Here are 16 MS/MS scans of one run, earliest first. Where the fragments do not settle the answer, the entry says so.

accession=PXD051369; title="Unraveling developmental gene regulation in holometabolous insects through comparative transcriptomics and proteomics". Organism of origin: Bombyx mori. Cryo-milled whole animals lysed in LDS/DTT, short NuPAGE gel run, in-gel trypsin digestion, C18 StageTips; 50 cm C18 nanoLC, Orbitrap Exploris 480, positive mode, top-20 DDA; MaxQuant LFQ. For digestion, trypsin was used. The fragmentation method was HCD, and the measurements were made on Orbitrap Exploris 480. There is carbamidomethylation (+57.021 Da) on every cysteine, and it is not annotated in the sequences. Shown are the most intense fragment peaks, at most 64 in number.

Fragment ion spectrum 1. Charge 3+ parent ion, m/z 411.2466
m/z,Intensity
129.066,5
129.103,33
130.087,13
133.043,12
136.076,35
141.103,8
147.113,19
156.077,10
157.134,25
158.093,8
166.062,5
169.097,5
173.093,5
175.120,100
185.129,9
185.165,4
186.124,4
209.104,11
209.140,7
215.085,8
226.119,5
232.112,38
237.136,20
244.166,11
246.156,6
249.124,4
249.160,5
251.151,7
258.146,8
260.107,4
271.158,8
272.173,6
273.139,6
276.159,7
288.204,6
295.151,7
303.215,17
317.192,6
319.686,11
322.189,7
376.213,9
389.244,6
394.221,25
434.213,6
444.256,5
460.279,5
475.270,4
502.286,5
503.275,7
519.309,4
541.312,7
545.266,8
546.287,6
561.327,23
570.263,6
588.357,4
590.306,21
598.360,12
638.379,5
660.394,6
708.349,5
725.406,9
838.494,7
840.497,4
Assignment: ALAHLHLGDKR via the M+1 peak (prob. 0.90)
Modifications: none
Ions assigned: a2 (157.134), y1-NH3 (158.093), y1 (175.120), b2 (185.129), y2 (303.215), b6^2+ (322.189), y6 (725.406), y7 (838.494)

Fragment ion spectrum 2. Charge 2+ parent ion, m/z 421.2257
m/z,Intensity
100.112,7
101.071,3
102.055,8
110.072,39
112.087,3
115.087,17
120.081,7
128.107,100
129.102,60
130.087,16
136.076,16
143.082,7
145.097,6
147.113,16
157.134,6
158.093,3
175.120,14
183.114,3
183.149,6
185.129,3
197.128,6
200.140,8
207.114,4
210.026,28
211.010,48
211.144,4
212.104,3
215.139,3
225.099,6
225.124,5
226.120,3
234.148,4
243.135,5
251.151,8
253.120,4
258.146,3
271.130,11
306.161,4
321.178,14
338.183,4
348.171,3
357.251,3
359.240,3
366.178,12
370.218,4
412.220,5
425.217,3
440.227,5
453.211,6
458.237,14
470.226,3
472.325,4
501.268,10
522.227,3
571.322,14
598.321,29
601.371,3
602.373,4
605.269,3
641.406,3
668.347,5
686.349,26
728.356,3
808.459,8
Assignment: (ac)-IDLHSSK (prob. 0.85)
Modifications: acetylation on the N-terminus
Ions assigned: imm(H) (110.072), a1 (128.107), y1-H2O (129.102), y1-NH3 (130.087), y1 (147.113), int(HS) (225.099), y2 (234.148), a2 (243.135), int(LH) (251.151), b2-H2O (253.120), b2 (271.130), y3 (321.178), int(LHS) (338.183), b6^2+ (348.171), int(DLH) (366.178), p-H2O^2+ (412.220), int(LHSS) (425.217), y4-H2O (440.227), int(DLHS) (453.211), y4 (458.237), y5 (571.322), y6 (686.349)

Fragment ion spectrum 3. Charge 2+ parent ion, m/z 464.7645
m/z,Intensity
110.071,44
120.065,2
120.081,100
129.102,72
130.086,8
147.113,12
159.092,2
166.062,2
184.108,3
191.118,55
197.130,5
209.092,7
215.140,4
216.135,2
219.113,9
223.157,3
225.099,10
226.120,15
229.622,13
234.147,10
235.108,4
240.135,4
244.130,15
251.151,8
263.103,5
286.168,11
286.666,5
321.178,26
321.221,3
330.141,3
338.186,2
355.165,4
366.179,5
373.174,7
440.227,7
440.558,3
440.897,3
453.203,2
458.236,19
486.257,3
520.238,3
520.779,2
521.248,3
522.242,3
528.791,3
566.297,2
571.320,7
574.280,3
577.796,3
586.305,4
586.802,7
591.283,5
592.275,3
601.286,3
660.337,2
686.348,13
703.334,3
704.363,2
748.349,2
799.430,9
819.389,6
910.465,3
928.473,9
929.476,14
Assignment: KIDLHSSK via the M+1 peak (prob. 0.90)
Modifications: none
Ions assigned: imm(H) (110.071), y1-H2O (129.102), y1-NH3 (130.086), y1 (147.113), y2-H2O (216.135), y4^2+ (229.622), y2 (234.147), y5^2+ (286.168), y3 (321.178), int(LHS) (338.186), int(DLH) (366.179), y4-H2O (440.227), y4 (458.236), y5 (571.320), y6 (686.348), y7 (799.430)

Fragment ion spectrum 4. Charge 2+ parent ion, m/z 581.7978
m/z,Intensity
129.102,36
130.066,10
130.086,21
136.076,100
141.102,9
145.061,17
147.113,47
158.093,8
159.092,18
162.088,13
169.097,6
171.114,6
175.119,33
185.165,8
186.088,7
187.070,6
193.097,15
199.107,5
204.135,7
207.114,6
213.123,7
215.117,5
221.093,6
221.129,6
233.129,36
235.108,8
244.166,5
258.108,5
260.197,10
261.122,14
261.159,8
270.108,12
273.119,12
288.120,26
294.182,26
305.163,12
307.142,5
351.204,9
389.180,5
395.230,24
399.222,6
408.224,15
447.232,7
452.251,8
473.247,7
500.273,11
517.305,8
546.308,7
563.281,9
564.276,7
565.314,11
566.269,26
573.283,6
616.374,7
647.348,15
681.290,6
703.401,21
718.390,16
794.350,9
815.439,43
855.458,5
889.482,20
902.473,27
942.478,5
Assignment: SGQWSVQELK via the M+1 peak (prob. 0.90)
Modifications: none
Taxon: Bombyx mori
Ions assigned: y1-H2O (129.102), y1-NH3 (130.086), b2 (145.061), y1 (147.113), imm(W) (159.092), y2 (260.197), b3 (273.119), y4-NH3 (500.273), y4 (517.305), y5 (616.374), y6 (703.401), y7 (889.482)

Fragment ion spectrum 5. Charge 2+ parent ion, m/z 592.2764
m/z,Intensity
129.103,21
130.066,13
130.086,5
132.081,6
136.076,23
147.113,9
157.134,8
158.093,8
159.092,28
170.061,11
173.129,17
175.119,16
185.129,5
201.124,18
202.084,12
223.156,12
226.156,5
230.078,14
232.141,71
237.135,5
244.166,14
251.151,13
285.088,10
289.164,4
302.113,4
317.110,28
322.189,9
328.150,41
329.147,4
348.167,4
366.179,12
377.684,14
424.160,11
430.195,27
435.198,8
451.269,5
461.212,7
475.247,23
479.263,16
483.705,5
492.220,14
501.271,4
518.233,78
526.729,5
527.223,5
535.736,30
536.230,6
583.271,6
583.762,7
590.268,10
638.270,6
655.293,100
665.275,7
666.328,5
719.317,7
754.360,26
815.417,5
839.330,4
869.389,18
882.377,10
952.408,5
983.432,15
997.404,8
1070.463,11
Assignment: LSNDVHGNDGR (prob. 0.99)
Modifications: none
Peptide ends: one end was not made by the enzyme
Ions assigned: y1-NH3 (158.093), a2 (173.129), y1 (175.119), b2 (201.124), int(SN) (202.084), int(ND) (230.078), y2 (232.141), int(VH) (237.135), int(SND) (317.110), y6^2+ (328.150), int(NDV) (329.147), y7^2+ (377.684), int(HGND) (424.160), b4 (430.195), y8^2+ (435.198), y4 (461.212), y9-NH3^2+ (483.705), y9^2+ (492.220), y5 (518.233), y10-H2O^2+ (526.729), y10-NH3^2+ (527.223), y10^2+ (535.736), p-H2O^2+ (583.271), p-NH3^2+ (583.762), y6-NH3 (638.270), y6 (655.293), b6 (666.328), y7 (754.360), y8 (869.389), b9 (952.408), y9 (983.432), y10 (1070.463)

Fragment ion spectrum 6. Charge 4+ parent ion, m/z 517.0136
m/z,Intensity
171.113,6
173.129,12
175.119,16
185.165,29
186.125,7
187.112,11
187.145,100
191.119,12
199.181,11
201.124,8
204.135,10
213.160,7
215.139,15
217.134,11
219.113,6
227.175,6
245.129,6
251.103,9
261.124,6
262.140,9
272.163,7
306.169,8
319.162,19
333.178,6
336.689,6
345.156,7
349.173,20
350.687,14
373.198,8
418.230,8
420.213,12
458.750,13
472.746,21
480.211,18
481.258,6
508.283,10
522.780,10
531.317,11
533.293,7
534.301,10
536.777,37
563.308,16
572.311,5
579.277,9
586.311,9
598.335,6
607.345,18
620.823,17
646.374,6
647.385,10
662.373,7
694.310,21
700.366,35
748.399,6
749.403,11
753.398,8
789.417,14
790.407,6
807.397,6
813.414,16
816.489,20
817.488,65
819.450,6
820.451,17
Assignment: (ac)-RLNHHPFQVSIDVMSDK (prob. 0.70)
Ions assigned: y2 (262.140), y3 (349.173), b5^2+ (350.687), b7^2+ (472.746), y4 (480.211), b8^2+ (536.777), b4 (563.308), y5 (579.277), b9^2+ (586.311), b10-H2O^2+ (620.823), y6 (694.310), b5 (700.366), y7 (807.397)

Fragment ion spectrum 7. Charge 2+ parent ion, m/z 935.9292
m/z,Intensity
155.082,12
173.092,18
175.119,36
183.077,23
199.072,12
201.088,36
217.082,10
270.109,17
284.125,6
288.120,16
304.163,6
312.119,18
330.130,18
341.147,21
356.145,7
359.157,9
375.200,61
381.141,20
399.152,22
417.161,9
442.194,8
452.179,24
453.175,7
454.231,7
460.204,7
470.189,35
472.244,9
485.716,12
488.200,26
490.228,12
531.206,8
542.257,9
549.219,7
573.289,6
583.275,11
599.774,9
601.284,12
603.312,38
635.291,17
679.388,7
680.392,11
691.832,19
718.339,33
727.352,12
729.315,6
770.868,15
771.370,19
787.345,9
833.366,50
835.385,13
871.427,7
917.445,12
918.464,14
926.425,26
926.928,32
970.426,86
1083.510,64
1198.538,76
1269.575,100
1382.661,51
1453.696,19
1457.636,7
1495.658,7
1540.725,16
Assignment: EAESALADLHDDLDAER via the M+1 peak (prob. 0.99)
Modifications: none
Ions assigned: a2 (173.092), y1 (175.119), b2-H2O (183.077), int(ES-H2O) (199.072), b2 (201.088), int(ES) (217.082), int(AES-H2O) (270.109), int(AES) (288.120), y2 (304.163), b3-H2O (312.119), b3 (330.130), int(AESA) (359.157), y3 (375.200), b4-H2O (399.152), b4 (417.161), a5 (460.204), b5-H2O (470.189), y8^2+ (485.716), b5 (488.200), y4 (490.228), y9^2+ (542.257), a6 (573.289), b6-H2O (583.275), y10^2+ (599.774), b6 (601.284), y5 (603.312), y11^2+ (635.291), y12^2+ (691.832), y6 (718.339), y13^2+ (727.352), y14^2+ (770.868), y14^2+ 13C (771.370), b8 (787.345), y7 (833.366), y15^2+ (835.385), p-H2O^2+ (926.425), p-H2O^2+ 13C (926.928), y8 (970.426), y9 (1083.510), y10 (1198.538), y11 (1269.575), y12 (1382.661), y13 (1453.696), b14 (1495.658), y14 (1540.725)

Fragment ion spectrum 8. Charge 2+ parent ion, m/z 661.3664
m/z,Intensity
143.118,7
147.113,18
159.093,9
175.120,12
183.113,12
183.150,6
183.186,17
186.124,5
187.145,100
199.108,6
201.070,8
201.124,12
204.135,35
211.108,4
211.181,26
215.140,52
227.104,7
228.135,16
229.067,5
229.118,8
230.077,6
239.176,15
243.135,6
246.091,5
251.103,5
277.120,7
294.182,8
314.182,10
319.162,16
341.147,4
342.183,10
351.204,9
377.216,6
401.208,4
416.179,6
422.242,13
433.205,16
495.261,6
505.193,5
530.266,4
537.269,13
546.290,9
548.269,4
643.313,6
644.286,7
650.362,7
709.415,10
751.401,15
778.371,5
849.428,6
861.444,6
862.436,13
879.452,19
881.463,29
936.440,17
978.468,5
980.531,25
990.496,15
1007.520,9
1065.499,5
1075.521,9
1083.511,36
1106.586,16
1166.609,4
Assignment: TIVQQTIDAFGK via the M+1 peak (prob. 0.99)
Modifications: none
Ions assigned: y1 (147.113), y2-H2O (186.124), a2 (187.145), int(ID-CO) (201.124), y2 (204.135), b2 (215.140), int(VQ) (228.135), int(ID) (229.118), y3 (351.204), int(TIDA) (401.208), y4 (422.242), y9-H2O^2+ (495.261), y5 (537.269), y7 (751.401), y8-H2O (861.444), y8-NH3 (862.436), y8 (879.452), y9-NH3 (990.496), y9 (1007.520), y10 (1106.586)

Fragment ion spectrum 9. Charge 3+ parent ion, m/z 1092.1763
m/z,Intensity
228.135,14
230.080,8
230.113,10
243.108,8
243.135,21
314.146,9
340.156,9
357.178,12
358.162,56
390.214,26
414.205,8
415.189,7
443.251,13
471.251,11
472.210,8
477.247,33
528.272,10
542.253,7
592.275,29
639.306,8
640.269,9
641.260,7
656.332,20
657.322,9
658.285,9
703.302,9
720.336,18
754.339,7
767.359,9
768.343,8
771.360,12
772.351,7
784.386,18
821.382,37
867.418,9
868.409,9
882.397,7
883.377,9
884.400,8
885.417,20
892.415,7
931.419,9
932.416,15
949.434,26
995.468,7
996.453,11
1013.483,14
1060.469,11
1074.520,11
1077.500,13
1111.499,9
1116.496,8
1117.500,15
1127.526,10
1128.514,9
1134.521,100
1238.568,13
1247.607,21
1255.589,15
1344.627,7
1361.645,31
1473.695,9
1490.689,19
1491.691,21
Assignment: LEDLGQQTQNQWDNLENLGQQTQDSWGK via the M+1 peak (prob. 0.98)
Modifications: none
Taxon: Bombyx mori
Ions assigned: int(NL) (228.135), int(DN) (230.080), int(QT) (230.113), int(QN) (243.108), b2 (243.135), int(GQQ) (314.146), b3-H2O (340.156), int(NLE) (357.178), b3 (358.162), y3 (390.214), a4 (443.251), b4 (471.251), y4 (477.247), b5 (528.272), y5 (592.275), b6-NH3 (639.306), b6 (656.332), y6-NH3 (703.302), y6 (720.336), b7-NH3 (767.359), b7 (784.386), y7 (821.382), b8-H2O (867.418), b8-NH3 (868.409), y8-H2O (931.419), y8-NH3 (932.416), y8 (949.434), b9-H2O (995.468), b9-NH3 (996.453), b9 (1013.483), y9-NH3 (1060.469), y9 (1077.500), y10-H2O (1116.496), y10-NH3 (1117.500), b10 (1127.526), y10 (1134.521), b11-NH3 (1238.568), y11 (1247.607), b11 (1255.589), y12-NH3 (1344.627), y12 (1361.645), y13 (1490.689), y13 13C (1491.691)

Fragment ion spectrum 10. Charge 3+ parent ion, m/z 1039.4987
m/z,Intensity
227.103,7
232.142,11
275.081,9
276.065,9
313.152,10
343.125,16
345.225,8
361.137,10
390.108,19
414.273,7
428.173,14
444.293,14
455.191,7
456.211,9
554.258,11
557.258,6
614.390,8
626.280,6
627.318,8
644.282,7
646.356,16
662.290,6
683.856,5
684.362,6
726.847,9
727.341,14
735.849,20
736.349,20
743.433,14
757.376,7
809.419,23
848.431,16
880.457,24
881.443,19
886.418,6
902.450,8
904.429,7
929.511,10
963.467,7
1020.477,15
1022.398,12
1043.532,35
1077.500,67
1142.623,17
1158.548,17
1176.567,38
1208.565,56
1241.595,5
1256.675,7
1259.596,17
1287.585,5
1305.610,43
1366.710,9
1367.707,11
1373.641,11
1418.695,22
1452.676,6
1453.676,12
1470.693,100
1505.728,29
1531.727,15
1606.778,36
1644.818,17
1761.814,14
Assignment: KTLASLEWNVNCDIPNTDYAYSDVLGR via the M+2 peak (prob. 0.99)
Modifications: only the fixed ones
Taxon: Bombyx mori
Ions assigned: y2 (232.142), int(NC) (275.081), int(CD) (276.065), int(PNT) (313.152), y3 (345.225), int(NCD) (390.108), b4 (414.273), y4 (444.293), b6 (614.390), y6 (646.356), y13-H2O^2+ (726.847), y13-NH3^2+ (727.341), y13^2+ (735.849), y13^2+ 13C (736.349), b7 (743.433), y7 (809.419), y8 (880.457), b8 (929.511), b10 (1142.623), y10 (1158.548), y11-H2O (1241.595), b11 (1256.675), y11 (1259.596), y12 (1373.641), y13-H2O (1452.676), y13-NH3 (1453.676), y13 (1470.693), b13 (1531.727), b14 (1644.818)

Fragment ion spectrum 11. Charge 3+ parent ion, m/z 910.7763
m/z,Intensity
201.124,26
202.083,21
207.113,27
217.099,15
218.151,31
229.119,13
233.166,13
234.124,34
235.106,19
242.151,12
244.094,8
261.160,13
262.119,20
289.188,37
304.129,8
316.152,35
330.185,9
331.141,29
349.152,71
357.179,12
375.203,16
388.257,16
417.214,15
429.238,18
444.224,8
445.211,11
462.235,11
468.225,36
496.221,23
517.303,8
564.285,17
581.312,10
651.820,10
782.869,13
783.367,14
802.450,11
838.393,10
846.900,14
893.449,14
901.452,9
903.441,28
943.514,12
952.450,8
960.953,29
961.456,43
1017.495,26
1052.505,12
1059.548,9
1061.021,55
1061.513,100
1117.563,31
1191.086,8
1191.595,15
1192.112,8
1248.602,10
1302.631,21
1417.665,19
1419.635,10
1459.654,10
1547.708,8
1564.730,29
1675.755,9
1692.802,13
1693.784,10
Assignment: FSNFLSIDLQFDNEQEREEVAAK via the M+1 peak (prob. 0.99)
Modifications: none
Taxon: Bombyx mori
Ions assigned: y2-NH3 (201.124), int(SN) (202.083), a2 (207.113), b2-H2O (217.099), y2 (218.151), int(ID) (229.119), int(FL-CO) (233.166), int(NF-CO) (234.124), b2 (235.106), int(LQ) (242.151), int(NE) (244.094), int(FL) (261.160), int(NF) (262.119), y3 (289.188), int(SID) (316.152), b3-H2O (331.141), b3 (349.152), int(DLQ) (357.179), int(NFL) (375.203), y4 (388.257), int(LSID) (429.238), int(SNFL) (462.235), a4 (468.225), b4 (496.221), y5 (517.303), y11^2+ (651.820), y13^2+ (782.869), y13^2+ 13C (783.367), y7 (802.450), y14-NH3^2+ (838.393), y14^2+ (846.900), y15^2+ (903.441), y16-NH3^2+ (952.450), y16^2+ (960.953), y16^2+ 13C (961.456), y17^2+ (1017.495), y18-NH3^2+ (1052.505), y9 (1059.548), y18^2+ (1061.021), y19^2+ (1117.563), y20^2+ (1191.086), y20^2+ 13C (1191.595), y11 (1302.631), y12 (1417.665), y13-NH3 (1547.708), y13 (1564.730), y14-NH3 (1675.755), y14 (1692.802)

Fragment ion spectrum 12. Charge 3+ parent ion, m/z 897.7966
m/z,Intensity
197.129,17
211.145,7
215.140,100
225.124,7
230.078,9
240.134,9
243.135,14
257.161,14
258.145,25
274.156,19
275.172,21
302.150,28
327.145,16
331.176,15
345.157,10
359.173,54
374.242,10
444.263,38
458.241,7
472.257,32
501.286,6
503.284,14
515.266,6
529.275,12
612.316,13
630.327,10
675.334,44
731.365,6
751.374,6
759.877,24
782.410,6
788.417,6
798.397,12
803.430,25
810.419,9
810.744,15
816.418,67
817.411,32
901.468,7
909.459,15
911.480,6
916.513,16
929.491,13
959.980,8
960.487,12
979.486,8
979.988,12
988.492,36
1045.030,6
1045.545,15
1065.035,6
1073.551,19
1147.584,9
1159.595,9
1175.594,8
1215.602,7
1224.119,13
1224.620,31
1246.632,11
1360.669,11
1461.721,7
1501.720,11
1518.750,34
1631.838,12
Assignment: EIPGFGIGTWLGTNSNELKGDEVQK via the M+2 peak (prob. 0.90)
Modifications: none
Taxon: Bombyx mori
Ions assigned: int(IP) (211.145), a2 (215.140), b2-H2O (225.124), b2 (243.135), y2-H2O (257.161), y2-NH3 (258.145), y2 (275.172), int(PGF) (302.150), int(GTW-H2O) (327.145), int(GTW) (345.157), int(PGFG) (359.173), y3 (374.242), int(IGTW) (458.241), int(PGFGI) (472.257), y4 (503.284), int(PGFGIG) (529.275), y6 (675.334), y13^2+ (731.365), y14^2+ (759.877), y7 (803.430), y15^2+ (816.418), y16^2+ (909.459), y8 (916.513), y17^2+ (959.980), y17^2+ 13C (960.487), y18-H2O^2+ (979.486), y18-NH3^2+ (979.988), y18^2+ (988.492), y19^2+ (1045.030), y20-NH3^2+ (1065.035), y20^2+ (1073.551), y10 (1159.595), y22^2+ (1175.594), y23-NH3^2+ (1215.602), y23^2+ (1224.119), y23^2+ 13C (1224.620), y11 (1246.632), y12 (1360.669), y13 (1461.721), y14-NH3 (1501.720), y14 (1518.750), y15 (1631.838)

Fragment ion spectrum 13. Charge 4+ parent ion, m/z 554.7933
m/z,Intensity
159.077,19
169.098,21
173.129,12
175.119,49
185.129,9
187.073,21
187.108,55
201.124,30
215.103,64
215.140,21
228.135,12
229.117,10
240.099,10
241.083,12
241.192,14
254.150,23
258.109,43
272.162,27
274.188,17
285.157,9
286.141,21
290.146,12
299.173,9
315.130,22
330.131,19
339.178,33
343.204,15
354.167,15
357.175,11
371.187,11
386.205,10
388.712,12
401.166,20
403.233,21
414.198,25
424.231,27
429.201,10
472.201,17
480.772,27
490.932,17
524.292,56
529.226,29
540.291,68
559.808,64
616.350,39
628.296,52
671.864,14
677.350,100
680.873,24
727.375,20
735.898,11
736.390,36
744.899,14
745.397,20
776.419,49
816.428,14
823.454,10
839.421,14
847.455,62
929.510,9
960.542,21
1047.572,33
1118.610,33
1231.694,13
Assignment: VDVDAAGVQELASLAVHHLDR via the M+1 peak (prob. 0.99)
Modifications: none
Taxon: Bombyx mori
Ions assigned: int(AS) (159.077), int(SL-CO) (173.129), y1 (175.119), int(LA) (185.129), int(DA) (187.073), a2 (187.108), int(SL) (201.124), b2 (215.103), int(VQ) (228.135), int(LD) (229.117), int(QE-H2O) (240.099), int(LAS-H2O) (254.150), int(QE) (258.109), int(LAS) (272.162), int(GVQ) (285.157), int(VDA) (286.141), y2 (290.146), int(AAGV) (299.173), int(DAAG) (315.130), int(DVD) (330.131), y5^2+ (339.178), y3-NH3 (386.205), y6^2+ (388.712), int(DVDA) (401.166), y3 (403.233), int(GVQE) (414.198), y7^2+ (424.231), b4 (429.201), y8^2+ (480.772), y9^2+ (524.292), y4 (540.291), y10^2+ (559.808), y11^2+ (616.350), b7 (628.296), y12-H2O^2+ (671.864), y5 (677.350), y12^2+ (680.873), y13-H2O^2+ (735.898), y13-NH3^2+ (736.390), y13^2+ (744.899), y13^2+ 13C (745.397), y6 (776.419), y7 (847.455), y8 (960.542), y9 (1047.572), y10 (1118.610), y11 (1231.694)

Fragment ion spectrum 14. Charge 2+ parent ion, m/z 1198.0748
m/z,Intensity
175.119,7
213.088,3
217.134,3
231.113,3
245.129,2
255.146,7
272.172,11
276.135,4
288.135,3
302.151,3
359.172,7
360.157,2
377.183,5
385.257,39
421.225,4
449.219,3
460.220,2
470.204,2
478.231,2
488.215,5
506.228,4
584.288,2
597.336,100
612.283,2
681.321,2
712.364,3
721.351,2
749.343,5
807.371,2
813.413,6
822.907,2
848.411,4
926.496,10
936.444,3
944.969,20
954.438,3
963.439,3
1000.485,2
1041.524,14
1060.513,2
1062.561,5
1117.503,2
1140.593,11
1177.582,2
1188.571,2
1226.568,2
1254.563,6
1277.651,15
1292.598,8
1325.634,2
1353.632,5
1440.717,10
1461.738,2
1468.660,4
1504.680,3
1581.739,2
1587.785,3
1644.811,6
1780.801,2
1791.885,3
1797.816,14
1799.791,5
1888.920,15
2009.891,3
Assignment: AGFTEPFGFYHVDITDPDLPR via the M+1 peak (prob. 0.99)
Modifications: none
Taxon: Bombyx mori
Ions assigned: y1 (175.119), int(DP) (213.088), int(PF-CO) (217.134), int(PF) (245.129), y2-NH3 (255.146), y2 (272.172), b3 (276.135), int(PFG) (302.151), b4-H2O (359.172), b4 (377.183), y3 (385.257), int(PFGF) (449.219), a5 (478.231), b5-H2O (488.215), b5 (506.228), y5 (597.336), int(PFGFY) (612.283), y6 (712.364), int(PFGFYH) (749.343), b8 (807.371), y7 (813.413), y14^2+ (822.907), y8 (926.496), y16^2+ (944.969), b9 (954.438), y17-H2O^2+ (1000.485), y9 (1041.524), b10 (1117.503), y10 (1140.593), p-H2O^2+ (1188.571), a11 (1226.568), b11 (1254.563), y11 (1277.651), a12 (1325.634), b12 (1353.632), y12 (1440.717), b13 (1468.660), b14 (1581.739), y13 (1587.785), y14 (1644.811), y15 (1791.885), b16 (1797.816), y16 (1888.920), b18 (2009.891)

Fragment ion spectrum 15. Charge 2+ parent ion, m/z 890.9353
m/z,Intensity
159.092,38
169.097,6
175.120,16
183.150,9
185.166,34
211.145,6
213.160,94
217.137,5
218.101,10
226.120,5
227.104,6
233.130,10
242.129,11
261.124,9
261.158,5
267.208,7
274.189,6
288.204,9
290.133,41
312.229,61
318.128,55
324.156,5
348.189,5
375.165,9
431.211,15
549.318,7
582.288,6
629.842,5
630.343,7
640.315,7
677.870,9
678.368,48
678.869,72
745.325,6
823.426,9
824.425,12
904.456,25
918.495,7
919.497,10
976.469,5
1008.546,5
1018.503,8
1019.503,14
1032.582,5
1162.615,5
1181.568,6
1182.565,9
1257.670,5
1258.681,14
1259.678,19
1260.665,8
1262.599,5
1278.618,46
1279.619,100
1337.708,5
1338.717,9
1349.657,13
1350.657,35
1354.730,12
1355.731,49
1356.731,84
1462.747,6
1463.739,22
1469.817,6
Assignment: WMIAPYNPEEFLNR via the M+1 peak (prob. 0.98)
Modifications: none
Taxon: Bombyx mori
Ions assigned: imm(W) (159.092), y1 (175.120), a2 (290.133), b2 (318.128), int(PYN) (375.165), b3 (431.211), y4 (549.318), y9-H2O^2+ (582.288), y5 (678.368), y7 (904.456), y8 (1018.503), y8 13C (1019.503), y9 (1181.568), y9 13C (1182.565), y10 (1278.618), y10 13C (1279.619), y11 (1349.657), y11 13C (1350.657), y12 (1462.747), y12 13C (1463.739)

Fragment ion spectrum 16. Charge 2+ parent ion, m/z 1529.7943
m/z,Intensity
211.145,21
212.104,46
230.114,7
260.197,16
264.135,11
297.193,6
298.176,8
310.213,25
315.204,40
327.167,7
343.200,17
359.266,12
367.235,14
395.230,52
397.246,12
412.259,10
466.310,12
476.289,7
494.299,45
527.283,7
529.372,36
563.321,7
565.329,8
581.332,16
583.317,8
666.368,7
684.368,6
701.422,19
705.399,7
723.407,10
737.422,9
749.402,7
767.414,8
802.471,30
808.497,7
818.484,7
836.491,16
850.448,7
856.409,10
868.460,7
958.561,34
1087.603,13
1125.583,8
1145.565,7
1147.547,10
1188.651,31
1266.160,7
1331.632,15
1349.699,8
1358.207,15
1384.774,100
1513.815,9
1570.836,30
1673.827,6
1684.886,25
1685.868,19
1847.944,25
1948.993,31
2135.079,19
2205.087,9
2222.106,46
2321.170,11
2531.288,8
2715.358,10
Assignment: ATGIPSPLVSWTYNGEPVTEGVTGDGLVIK via the M+1 peak (prob. 0.99)
Modifications: none
Ions assigned: int(IP) (211.145), b3-H2O (212.104), b3 (230.114), y2 (260.197), int(IPS) (298.176), int(PLV) (310.213), a4 (315.204), b4 (343.200), y3 (359.266), int(IPSP) (395.230), int(SPLV) (397.246), int(PSPLV) (494.299), b6 (527.283), y5 (529.372), int(PSPLVS) (581.332), y7 (701.422), b8 (737.422), y8 (802.471), a9 (808.497), b9-H2O (818.484), b9 (836.491), y10 (958.561), y11 (1087.603), y12 (1188.651), y24^2+ (1266.160), y26-NH3^2+ (1349.699), y26^2+ (1358.207), y14 (1384.774), y15 (1513.815), y16 (1570.836), b16 (1673.827), y17 (1684.886), y18 (1847.944), y19 (1948.993), y20 (2135.079), y21-NH3 (2205.087), y21 (2222.106), y22 (2321.170)